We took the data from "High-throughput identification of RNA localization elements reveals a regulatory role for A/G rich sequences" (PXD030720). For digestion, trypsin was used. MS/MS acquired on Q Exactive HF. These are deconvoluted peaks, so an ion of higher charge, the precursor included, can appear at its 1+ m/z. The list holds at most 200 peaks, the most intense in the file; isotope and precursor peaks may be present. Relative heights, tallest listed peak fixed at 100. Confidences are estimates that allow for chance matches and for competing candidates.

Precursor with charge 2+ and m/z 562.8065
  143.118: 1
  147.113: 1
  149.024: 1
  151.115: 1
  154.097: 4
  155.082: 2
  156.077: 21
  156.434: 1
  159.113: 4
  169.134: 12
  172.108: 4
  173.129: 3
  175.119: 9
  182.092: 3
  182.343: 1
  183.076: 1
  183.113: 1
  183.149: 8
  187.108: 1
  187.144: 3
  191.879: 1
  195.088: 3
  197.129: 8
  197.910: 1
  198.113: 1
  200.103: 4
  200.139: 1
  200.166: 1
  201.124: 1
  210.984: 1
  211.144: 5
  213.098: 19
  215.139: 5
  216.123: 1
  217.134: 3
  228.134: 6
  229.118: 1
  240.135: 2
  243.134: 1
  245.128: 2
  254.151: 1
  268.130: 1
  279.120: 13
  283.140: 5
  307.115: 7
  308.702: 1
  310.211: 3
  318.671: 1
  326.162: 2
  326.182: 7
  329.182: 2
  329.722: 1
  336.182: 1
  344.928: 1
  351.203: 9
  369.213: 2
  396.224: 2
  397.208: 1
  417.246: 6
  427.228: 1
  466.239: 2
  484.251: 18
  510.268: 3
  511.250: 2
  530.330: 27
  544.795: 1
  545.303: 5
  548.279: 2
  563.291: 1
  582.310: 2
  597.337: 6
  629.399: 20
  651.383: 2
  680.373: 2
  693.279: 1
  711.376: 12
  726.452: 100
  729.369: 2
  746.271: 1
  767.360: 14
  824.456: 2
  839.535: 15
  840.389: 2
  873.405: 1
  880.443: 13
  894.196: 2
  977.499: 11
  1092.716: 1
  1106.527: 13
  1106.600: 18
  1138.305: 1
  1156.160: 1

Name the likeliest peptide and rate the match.
QATINIGTIGH
Confidence: very strong
Alternative assignments: -

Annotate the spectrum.
156.077 is y_1+; 172.108 is a_2+; 182.092 is b_2-H2O+; 183.076 is b_2-NH3+; 195.088 is y_2-H2O+; 200.103 is b_2+; 213.098 is y_2+; 283.140 is b_3-H2O+; 326.182 is y_3+; 329.182 is int TIN; 396.224 is b_4-H2O+; 397.208 is b_4-NH3+; 427.228 is y_4+; 466.239 is y_5-H2O+; 484.251 is y_5+; 510.268 is b_5-H2O+; 511.250 is b_5-NH3+; 597.337 is y_6+; 680.373 is b_7-H2O+; 711.376 is y_7+; 824.456 is y_8+